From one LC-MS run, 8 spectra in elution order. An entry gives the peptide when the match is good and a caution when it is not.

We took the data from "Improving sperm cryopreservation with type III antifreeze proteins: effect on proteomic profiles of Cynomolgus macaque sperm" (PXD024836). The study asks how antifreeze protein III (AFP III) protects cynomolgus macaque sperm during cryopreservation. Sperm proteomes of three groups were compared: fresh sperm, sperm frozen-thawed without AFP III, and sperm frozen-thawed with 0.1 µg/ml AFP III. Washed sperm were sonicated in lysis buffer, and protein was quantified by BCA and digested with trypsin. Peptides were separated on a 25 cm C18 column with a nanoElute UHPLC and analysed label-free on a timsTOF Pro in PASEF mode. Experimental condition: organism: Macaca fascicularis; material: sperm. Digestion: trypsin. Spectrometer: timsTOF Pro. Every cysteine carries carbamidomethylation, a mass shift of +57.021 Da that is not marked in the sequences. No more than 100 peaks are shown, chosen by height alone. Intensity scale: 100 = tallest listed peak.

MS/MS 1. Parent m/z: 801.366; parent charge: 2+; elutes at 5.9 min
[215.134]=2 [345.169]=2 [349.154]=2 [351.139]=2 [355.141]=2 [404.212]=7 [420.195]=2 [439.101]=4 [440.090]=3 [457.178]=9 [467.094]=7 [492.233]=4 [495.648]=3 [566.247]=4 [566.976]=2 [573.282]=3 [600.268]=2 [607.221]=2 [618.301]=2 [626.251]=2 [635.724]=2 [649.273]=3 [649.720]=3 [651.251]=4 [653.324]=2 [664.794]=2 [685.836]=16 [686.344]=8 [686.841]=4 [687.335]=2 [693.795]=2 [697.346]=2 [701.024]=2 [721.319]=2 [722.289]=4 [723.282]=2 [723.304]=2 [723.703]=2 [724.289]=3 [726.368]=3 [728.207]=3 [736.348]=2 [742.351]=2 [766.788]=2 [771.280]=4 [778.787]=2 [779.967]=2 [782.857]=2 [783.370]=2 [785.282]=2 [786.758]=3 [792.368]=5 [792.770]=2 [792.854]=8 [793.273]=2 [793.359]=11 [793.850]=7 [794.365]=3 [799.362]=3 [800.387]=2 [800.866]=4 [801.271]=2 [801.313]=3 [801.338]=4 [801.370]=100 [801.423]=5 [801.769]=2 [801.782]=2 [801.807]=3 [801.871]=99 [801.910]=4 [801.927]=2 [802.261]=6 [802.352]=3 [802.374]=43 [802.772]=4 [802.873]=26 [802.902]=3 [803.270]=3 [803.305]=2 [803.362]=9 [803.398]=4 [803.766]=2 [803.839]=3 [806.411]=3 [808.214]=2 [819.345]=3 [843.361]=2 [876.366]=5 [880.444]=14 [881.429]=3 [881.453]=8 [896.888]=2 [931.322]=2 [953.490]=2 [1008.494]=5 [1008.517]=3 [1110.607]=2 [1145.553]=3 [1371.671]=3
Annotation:
404.212: y4
726.368: y8
880.444: y10 +PG
1008.494: y12 +GA
1145.553: y13 +H
573.282: y13(2+)
685.836: y15(2+) +PQ
457.178: b4
651.251: b6 +HG
722.289: b7 +A
819.345: b8 +P
876.366: b9 +G
792.368: precursor-H2O(2+)
792.854: precursor-NH3(2+)
801.370: precursor(2+)
420.195: int. PQHG
793.359: precursor-NH3(2+)+i
881.453: y10+i
Sequences that fit:
- CAPQHGAPGPGPADAAK [secure]
Theoretical neutral mass: 1600.7416 Da
Intensity explained: 35%

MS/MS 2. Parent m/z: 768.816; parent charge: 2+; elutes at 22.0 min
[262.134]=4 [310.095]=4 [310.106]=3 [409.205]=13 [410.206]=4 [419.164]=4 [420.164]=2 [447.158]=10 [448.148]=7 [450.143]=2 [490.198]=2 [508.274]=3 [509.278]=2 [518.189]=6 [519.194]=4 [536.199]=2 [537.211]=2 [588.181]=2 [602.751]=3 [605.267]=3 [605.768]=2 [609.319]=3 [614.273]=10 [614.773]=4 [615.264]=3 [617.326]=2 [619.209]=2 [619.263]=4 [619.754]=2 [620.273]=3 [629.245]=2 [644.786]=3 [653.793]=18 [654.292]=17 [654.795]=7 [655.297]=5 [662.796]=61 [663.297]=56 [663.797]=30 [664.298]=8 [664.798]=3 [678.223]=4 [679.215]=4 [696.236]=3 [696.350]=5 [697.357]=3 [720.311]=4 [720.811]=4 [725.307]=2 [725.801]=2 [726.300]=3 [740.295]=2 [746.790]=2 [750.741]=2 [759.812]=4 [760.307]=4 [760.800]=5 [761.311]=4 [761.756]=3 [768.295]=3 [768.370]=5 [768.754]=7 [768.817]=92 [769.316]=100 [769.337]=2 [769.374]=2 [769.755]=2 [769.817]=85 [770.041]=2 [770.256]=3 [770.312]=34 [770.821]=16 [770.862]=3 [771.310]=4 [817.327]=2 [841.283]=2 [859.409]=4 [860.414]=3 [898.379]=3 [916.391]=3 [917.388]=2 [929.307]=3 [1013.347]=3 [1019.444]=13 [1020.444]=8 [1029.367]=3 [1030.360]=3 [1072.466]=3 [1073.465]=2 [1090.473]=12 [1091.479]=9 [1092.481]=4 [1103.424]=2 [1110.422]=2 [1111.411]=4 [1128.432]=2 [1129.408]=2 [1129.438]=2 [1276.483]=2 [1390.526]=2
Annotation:
262.134: y2 +DK
409.205: y3 +F
508.274: y4 +V
609.319: y5 +T
696.350: y6 +S
859.409: y7 +Y
1019.444: y8 +C
1090.473: y9 +A
614.273: y10(2+) +H
662.796: y11(2+) +P
720.311: y12(2+) +D
310.106: b3 +D[Dehydrated]DP
447.158: b4 +H
518.189: b5 +A
678.223: b6 +C
841.283: b7 +Y
1029.367: b9 +ST
1128.432: b10 +V
1390.526: b12 +FD
1072.466: y9-H2O
605.267: y10-H2O(2+)
653.793: y11-H2O(2+)
1110.422: b10-H2O
629.245: b11-H2O(2+)
419.164: a4
490.198: a5
759.812: precursor-H2O(2+)
760.307: precursor-NH3(2+)
768.817: precursor(2+)
410.206: y3+i
420.164: a4+i
519.194: b5+i
605.768: y10-H2O(2+)+i
614.773: y10(2+)+i
654.292: y11-H2O(2+)+i
654.795: y11-H2O(2+)+2i
655.297: y11-H2O(2+)+3i
663.297: y11(2+)+i
663.797: y11(2+)+2i
664.298: y11(2+)+3i
697.357: y6+i
720.811: y12(2+)+i
769.316: precursor(2+)+i
860.414: y7+i
1020.444: y8+i
1073.465: y9-H2O+i
1091.479: y9+i
1092.481: y9+2i
1129.438: b10+i
Sequences that fit:
- D[Dehydrated]DPHACYSTVFDK [probable]
Theoretical neutral mass: 1535.6351 Da
Intensity explained: 68%

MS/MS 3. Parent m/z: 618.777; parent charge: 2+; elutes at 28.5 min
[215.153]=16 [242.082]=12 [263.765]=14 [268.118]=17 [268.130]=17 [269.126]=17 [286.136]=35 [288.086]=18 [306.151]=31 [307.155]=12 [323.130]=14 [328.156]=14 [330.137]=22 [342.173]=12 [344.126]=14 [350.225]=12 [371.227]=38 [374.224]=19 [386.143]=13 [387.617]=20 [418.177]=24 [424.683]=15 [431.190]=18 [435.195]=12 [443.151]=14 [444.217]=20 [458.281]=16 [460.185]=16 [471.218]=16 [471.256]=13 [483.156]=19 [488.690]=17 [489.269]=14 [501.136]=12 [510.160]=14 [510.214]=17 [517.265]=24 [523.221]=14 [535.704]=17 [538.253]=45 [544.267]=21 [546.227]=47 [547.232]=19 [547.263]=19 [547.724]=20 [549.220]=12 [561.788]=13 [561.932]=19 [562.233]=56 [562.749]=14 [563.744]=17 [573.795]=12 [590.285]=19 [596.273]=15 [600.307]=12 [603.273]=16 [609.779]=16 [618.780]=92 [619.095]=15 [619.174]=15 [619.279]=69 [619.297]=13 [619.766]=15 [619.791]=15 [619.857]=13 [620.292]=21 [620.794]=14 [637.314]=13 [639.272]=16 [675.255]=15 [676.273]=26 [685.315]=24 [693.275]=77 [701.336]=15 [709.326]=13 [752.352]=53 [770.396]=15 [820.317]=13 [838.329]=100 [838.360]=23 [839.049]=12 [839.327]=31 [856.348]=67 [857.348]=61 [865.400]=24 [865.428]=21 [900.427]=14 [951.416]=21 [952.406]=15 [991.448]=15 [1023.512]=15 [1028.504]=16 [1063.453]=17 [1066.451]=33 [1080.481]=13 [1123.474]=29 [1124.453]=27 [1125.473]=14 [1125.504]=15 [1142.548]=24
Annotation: none made
Sequences that fit: none found

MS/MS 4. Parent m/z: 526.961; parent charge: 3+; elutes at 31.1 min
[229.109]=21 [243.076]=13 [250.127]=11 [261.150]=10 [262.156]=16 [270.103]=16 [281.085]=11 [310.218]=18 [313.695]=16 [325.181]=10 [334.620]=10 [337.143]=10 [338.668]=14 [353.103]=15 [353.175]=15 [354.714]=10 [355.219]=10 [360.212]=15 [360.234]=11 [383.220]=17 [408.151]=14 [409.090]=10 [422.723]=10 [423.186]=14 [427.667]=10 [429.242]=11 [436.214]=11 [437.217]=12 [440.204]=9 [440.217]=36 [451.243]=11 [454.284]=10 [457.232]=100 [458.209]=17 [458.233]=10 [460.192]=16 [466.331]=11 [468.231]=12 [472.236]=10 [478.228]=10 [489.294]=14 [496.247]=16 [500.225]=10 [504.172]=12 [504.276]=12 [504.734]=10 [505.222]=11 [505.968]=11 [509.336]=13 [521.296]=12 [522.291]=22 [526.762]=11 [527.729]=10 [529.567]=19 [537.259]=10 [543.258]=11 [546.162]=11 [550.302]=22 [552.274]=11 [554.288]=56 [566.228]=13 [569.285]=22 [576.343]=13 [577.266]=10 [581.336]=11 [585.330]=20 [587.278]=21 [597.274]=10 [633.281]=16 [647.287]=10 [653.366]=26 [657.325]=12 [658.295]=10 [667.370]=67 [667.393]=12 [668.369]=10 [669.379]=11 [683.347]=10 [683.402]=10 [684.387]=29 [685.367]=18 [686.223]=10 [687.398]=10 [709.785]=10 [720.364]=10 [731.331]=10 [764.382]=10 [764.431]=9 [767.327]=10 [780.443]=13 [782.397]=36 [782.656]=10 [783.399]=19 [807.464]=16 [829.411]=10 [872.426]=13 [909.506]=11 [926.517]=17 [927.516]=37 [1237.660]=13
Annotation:
261.150: y2 +NK
684.387: y6
926.517: y8 +EI
1237.660: y11 +DPV
683.402: y12(2+) +K
457.232: b4
554.288: b5 +P
653.366: b6 +V
782.397: b7 +E
667.370: y6-NH3
780.443: y7-NH3
909.506: y8-NH3
325.181: b3-NH3
440.217: b4-NH3
537.259: b5-NH3
764.382: b7-H2O
429.242: a4
521.296: precursor-NH3(3+)
458.233: b4+i
668.369: y6-NH3+i
783.399: b7+i
Sequences that fit:
- NVKDPVEIQT[Dehydrated]LVNK [outside chance]

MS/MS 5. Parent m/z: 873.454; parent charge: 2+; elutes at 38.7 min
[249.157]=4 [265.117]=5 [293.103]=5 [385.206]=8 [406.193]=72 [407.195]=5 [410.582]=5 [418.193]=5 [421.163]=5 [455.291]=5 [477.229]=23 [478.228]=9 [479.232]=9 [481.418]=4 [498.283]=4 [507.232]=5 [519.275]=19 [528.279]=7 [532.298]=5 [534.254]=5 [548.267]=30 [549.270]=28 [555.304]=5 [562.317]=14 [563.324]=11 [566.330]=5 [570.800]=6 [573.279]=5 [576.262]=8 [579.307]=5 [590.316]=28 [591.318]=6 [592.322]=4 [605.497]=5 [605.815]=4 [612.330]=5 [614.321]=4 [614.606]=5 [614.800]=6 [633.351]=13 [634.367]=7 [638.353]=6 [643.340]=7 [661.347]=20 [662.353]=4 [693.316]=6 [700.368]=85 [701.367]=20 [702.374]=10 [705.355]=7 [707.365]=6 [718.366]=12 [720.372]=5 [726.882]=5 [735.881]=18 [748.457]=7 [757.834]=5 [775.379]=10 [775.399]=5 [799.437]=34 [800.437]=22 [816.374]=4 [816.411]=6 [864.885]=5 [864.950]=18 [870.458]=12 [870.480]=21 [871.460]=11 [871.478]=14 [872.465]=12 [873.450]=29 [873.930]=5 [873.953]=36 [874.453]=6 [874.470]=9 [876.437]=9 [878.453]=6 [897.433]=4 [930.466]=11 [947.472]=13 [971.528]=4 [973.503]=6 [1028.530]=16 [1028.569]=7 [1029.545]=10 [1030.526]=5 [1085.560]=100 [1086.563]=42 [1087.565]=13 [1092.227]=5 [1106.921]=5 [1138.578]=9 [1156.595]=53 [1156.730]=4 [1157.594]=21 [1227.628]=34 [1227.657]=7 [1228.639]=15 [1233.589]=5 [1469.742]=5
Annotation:
643.340: y6
700.368: y7 +G
799.437: y8 +V
870.480: y9 +A
971.528: y10 +T
1028.530: y11 +G
1085.560: y12 +G
1156.595: y13 +A
1227.657: y14 +A
614.321: y14(2+)
1469.742: y16 +EL
406.193: b3 +IYE
519.275: b4 +L
590.316: b5 +A
661.347: b6 +A
718.366: b7 +G
775.399: b8 +G
876.437: b9 +T
947.472: b10 +A
1138.578: y13-H2O
605.815: y14-NH3(2+)
726.882: y16-NH3(2+)
249.157: a2
562.317: a5
633.351: a6
864.950: precursor-NH3(2+)
873.450: precursor(2+)
385.206: int. ELAA
477.229: int. YELA
407.195: b3+i
478.228: int. YELA+i
591.318: b5+i
592.322: b5+2i
662.353: b6+i
701.367: y7+i
702.374: y7+2i
800.437: y8+i
871.478: y9+i
873.953: precursor(2+)+i
874.453: precursor(2+)+2i
1086.563: y12+i
1087.565: y12+2i
1157.594: y13+i
Sequences that fit:
- IYELAAGGTAVGT[Dehydrated]GLNTR [uncertain]
- IYELAAGGTAVGTGLNT[Dehydrated]R [uncertain]

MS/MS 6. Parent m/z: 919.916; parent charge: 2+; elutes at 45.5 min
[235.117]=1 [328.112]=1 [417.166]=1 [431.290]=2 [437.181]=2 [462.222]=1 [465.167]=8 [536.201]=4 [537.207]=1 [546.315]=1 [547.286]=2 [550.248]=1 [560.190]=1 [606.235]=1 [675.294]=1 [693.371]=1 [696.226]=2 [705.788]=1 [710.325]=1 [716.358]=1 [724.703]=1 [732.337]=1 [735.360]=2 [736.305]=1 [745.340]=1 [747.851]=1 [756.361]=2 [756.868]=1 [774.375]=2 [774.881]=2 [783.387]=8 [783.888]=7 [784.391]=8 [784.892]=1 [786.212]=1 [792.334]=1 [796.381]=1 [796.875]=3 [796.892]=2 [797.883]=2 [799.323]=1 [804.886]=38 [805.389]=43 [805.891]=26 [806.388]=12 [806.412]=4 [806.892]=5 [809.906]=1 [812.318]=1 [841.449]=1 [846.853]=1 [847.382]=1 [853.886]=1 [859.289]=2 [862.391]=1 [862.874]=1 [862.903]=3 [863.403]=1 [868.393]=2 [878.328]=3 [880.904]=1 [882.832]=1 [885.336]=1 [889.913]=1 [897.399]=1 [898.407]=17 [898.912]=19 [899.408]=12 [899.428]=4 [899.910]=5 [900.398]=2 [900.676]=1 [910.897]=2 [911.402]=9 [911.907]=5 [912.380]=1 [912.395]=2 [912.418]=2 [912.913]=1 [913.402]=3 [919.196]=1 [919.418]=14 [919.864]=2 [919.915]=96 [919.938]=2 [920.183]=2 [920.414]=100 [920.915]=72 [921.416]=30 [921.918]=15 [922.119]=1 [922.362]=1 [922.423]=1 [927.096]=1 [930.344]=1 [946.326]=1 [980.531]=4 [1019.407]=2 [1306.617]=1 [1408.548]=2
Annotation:
431.290: y3 +KLK[Carbamyl]
546.315: y4 +D
980.531: y8
756.361: y12(2+)
804.886: y13(2+) +P
862.391: y14(2+) +D
328.112: b3 +DDP
465.167: b4 +H
536.201: b5 +A
696.226: b6 +C
859.289: b7 +Y
946.326: b8 +S
1408.548: b12
747.851: y12-NH3(2+)
796.381: y13-NH3(2+)
853.886: y14-NH3(2+)
910.897: precursor-H2O(2+)
911.402: precursor-NH3(2+)
919.915: precursor(2+)
537.207: b5+i
756.868: y12(2+)+i
805.389: y13(2+)+i
805.891: y13(2+)+2i
806.388: y13(2+)+3i
911.907: precursor-NH3(2+)+i
920.414: precursor(2+)+i
920.915: precursor(2+)+2i
921.416: precursor(2+)+3i
Sequences that fit:
- DDPHACYSTVFDKLK[Carbamyl] [uncertain]
- DDPHACYSTVFDK[Carbamyl]LK [outside chance]

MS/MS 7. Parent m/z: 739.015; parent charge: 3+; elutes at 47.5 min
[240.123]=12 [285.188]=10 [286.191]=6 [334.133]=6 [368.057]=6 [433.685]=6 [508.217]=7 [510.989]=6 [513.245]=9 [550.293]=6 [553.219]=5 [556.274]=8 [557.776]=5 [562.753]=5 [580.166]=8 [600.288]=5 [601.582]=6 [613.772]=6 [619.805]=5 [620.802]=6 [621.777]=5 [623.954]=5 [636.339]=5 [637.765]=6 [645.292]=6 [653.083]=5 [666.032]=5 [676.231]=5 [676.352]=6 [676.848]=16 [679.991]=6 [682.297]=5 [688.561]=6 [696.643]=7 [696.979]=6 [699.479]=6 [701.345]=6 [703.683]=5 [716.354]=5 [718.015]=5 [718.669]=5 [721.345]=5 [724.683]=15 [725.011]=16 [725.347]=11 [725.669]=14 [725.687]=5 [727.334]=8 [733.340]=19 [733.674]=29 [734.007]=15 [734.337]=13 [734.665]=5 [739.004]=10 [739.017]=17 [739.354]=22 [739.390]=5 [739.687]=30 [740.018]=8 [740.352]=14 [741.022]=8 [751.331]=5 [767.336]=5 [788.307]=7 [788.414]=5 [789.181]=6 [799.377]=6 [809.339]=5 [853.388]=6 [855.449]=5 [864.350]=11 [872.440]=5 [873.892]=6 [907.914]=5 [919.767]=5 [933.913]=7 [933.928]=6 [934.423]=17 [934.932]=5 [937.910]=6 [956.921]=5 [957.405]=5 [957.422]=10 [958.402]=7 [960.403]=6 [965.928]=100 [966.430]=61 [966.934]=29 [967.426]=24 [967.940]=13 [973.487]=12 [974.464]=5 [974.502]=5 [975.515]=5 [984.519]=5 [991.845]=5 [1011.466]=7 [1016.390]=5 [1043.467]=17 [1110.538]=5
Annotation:
716.354: y6
973.487: y9 +GSL
1110.538: y10 +H
619.805: y11(2+) +Q
676.352: y12(2+) +L
799.377: y14(2+) +MD
965.928: y17(2+) +GEM[Oxidation]
285.188: b2 +LK[Carbamyl]
864.350: b7
621.777: b10(2+) +LQH
933.928: y17-CH4SO(2+)
956.921: y17-H2O(2+)
957.422: y17-NH3(2+)
960.403: b8-NH3
733.340: precursor-NH3(3+)
739.017: precursor(3+)
733.674: precursor-NH3(3+)+i
734.007: precursor-NH3(3+)+2i
734.337: precursor-NH3(3+)+3i
739.354: precursor(3+)+i
739.687: precursor(3+)+2i
740.018: precursor(3+)+3i
966.430: y17(2+)+i
966.934: y17(2+)+2i
Sequences that fit:
- LK[Carbamyl]GEM[Oxidation]MDLQHGSLFFSTSK [uncertain]
- [Carbamyl]-LKGEM[Oxidation]MDLQHGSLFFSTSK [outside chance]
- [Carbamyl]-LKGEMM[Oxidation]DLQHGSLFFSTSK [outside chance]

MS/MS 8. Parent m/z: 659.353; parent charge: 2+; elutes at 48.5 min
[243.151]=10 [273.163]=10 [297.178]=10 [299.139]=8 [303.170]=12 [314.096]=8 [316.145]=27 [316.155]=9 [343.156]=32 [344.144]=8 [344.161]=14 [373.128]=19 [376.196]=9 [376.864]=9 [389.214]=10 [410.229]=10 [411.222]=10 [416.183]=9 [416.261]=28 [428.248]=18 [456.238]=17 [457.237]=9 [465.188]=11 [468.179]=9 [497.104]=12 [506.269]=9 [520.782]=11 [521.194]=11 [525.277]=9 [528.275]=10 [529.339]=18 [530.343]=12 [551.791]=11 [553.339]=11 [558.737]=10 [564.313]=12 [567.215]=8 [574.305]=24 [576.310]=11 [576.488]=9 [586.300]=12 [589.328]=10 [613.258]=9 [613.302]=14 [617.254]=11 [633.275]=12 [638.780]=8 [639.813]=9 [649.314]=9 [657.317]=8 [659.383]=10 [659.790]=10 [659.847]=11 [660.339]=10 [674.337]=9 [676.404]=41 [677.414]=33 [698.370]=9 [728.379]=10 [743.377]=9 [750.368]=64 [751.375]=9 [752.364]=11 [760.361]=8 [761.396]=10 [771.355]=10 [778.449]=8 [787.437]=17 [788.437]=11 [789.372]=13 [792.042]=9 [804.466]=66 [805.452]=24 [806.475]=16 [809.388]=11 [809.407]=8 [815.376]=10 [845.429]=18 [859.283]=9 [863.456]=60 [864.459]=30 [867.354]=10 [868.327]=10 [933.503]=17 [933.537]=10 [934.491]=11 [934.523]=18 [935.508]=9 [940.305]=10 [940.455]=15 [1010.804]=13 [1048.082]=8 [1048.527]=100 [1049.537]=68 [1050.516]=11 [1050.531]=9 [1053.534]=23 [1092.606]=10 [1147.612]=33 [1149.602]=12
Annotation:
303.170: y2 +QR
416.261: y3 +L
529.339: y4 +L
676.404: y5 +F
804.466: y6 +Q
933.503: y7 +E
1048.527: y8 +N[Deamidated]
1147.612: y9 +V
574.305: y9(2+)
789.372: b7
787.437: y6-NH3
771.355: b7-H2O
344.144: int. VN[Deamidated]E
389.214: int. QFL
530.343: y4+i
788.437: y6-NH3+i
1049.537: y8+i
1050.531: y8+2i
Sequences that fit:
- GIVN[Deamidated]EQFLLQR [secure]
Theoretical neutral mass: 1316.7089 Da
Intensity explained: 31%